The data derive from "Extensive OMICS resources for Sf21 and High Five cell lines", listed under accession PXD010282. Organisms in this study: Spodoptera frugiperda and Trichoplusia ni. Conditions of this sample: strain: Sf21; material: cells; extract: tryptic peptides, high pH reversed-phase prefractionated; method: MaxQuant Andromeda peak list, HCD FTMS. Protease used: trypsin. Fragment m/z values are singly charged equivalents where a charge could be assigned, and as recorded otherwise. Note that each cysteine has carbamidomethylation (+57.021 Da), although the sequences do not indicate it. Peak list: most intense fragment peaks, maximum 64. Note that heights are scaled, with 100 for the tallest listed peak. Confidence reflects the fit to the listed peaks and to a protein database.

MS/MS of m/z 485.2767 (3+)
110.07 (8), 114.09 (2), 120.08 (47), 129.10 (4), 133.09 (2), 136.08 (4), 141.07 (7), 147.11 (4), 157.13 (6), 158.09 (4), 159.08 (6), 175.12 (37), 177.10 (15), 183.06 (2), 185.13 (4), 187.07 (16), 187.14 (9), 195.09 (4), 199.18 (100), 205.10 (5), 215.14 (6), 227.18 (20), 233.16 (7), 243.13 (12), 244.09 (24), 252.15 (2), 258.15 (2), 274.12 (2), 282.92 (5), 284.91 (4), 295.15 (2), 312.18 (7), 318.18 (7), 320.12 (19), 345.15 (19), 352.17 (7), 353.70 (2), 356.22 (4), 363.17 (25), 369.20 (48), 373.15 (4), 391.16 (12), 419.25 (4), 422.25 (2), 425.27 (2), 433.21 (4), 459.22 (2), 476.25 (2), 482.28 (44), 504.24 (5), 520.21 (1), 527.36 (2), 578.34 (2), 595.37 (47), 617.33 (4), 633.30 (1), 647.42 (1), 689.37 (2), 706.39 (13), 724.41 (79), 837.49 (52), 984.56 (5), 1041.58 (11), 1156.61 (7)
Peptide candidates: {"LIADGFIELLGHR": 0.99}
Mods: none
Formula: C67H108N18O18
Calculated mass: 1452.8089 Da
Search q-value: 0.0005
Source protein: Isoleucine--tRNA ligase, cytoplasmic (LOC118274277, A0A2H1W1Y2)
Location: 921-933
Precursor neutral mass: 1452.808 Da
Order not shown by the fragments: none
Annotated peaks:
110.07 8 imm H
114.09 2 unassigned
120.08 47 imm F
129.10 4 unassigned
133.09 2 unassigned
136.08 4 unassigned
141.07 7 unassigned
147.11 4 unassigned
157.13 6 internal IA-CO
158.09 4 y1-NH3
159.08 6 internal AD-CO
175.12 37 y1
177.10 15 internal GF-CO
183.06 2 unassigned
185.13 4 internal IA
187.07 16 internal AD
187.14 9 unassigned
195.09 4 internal GH
199.18 100 a2
205.10 5 internal GF
215.14 6 internal IE-CO
227.18 20 b2
233.16 7 unassigned
243.13 12 internal IE
244.09 24 internal ADG
252.15 2 unassigned
258.15 2 unassigned
274.12 2 unassigned
282.92 5 unassigned
284.91 4 unassigned
295.15 2 y2-NH3
312.18 7 y2
318.18 7 internal GFI
320.12 19 internal DGF
345.15 19 unassigned
352.17 7 y3-NH3
353.70 2 y6-H2O++
356.22 4 internal IEL
363.17 25 unassigned
369.20 48 y3
373.15 4 unassigned
391.16 12 internal ADGF
419.25 4 y7++
422.25 2 unassigned
425.27 2 unassigned
433.21 4 internal DGFI
459.22 2 unassigned
476.25 2 unassigned
482.28 44 y4
504.24 5 unassigned
520.21 1 unassigned
527.36 2 unassigned
578.34 2 y5-NH3
595.37 47 y5
617.33 4 b6
633.30 1 unassigned
647.42 1 unassigned
689.37 2 unassigned
706.39 13 y6-H2O
724.41 79 y6
837.49 52 y7
984.56 5 y8
1041.58 11 y9
1156.61 7 y10